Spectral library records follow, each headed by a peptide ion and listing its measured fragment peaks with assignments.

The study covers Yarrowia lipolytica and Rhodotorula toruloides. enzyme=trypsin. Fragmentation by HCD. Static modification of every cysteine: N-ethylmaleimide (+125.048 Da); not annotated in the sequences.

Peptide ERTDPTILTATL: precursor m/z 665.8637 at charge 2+
(110.071 14)
(113.536 6)
(119.713 6)
(120.080 14)
(129.101 8)
(136.075 10)
(145.096 10) [internal TA-CO]
(147.112 10)
(168.712 7)
(169.133 8)
(173.092 13) [internal TA]
(173.127 9)
(176.746 7)
(178.323 27)
(179.129 7)
(185.163 7)
(187.107 11)
(197.127 16)
(215.138 19) [y2-H2O]
(218.609 7)
(233.148 62) [y2]
(256.127 10)
(301.185 24)
(354.407 10)
(387.226 16) [y4-H2O]
(398.202 24) [b7-H2O^2+]
(407.207 11) [b7^2+]
(463.749 21) [b8^2+]
(491.271 14)
(502.221 14) [b4]
(505.268 100) [b9-H2O^2+]
(514.274 23) [b9^2+]
(540.786 49) [b10-H2O^2+]
(569.290 9)
(590.805 10)
(591.314 20) [b11-H2O^2+]
(600.315 24) [b11^2+]
(621.364 14)
(633.854 10)
(647.336 9)
(656.856 70) [precursor-H2O^2+]
(682.298 11)
(700.326 21) [b6]
(757.429 18)
(813.409 77) [b7]
(898.488 15)
(926.491 88) [b8]
(1009.524 19) [b9-H2O]
(1027.543 39) [b9]
(1058.551 11)
(1098.577 61) [b10]
Probability: 99%

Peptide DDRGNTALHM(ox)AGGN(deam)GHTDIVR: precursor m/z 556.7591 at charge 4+
(110.070 33) [Imm-H]
(110.076 4)
(130.064 10)
(136.076 7)
(136.939 7)
(138.881 7)
(147.112 12)
(173.132 8)
(175.118 24) [y1]
(178.311 11)
(178.326 12)
(211.752 8)
(270.126 12)
(298.116 22)
(387.272 19) [y3]
(439.884 12)
(447.866 10)
(461.214 17) [y13^3+]
(463.235 36)
(464.720 11)
(478.732 24)
(481.033 9)
(490.729 27) [b9^2+]
(502.295 11) [y4]
(513.753 12) [y10^2+]
(526.311 16)
(528.003 35) [y20^4+]
(528.260 43)
(531.906 11)
(536.253 29)
(539.213 13)
(540.759 100) [y11-NH3^2+]
(541.008 36)
(547.270 28)
(549.265 24) [y11^2+]
(550.645 12)
(552.257 77) [precursor-H2O^4+]
(552.513 42) [precursor-NH3^4+]
(552.771 14)
(554.257 12)
(564.249 24) [b10^2+]
(579.832 25)
(590.782 10)
(592.786 29)
(603.341 30) [y5]
(610.218 10)
(613.782 12) [y12-H2O^2+]
(625.367 11)
(651.278 11)
(668.300 42)
(682.301 12) [y13-H2O^2+]
(710.827 12)
(715.852 10)
(730.310 17) [b7]
(733.412 10)
(740.397 15) [y6]
(742.813 23) [b15^2+]
(756.499 12)
(797.341 34)
(800.355 26)
(815.409 13)
(843.390 47) [b8]
(1122.315 10)
(1772.177 11)
Probability: 90%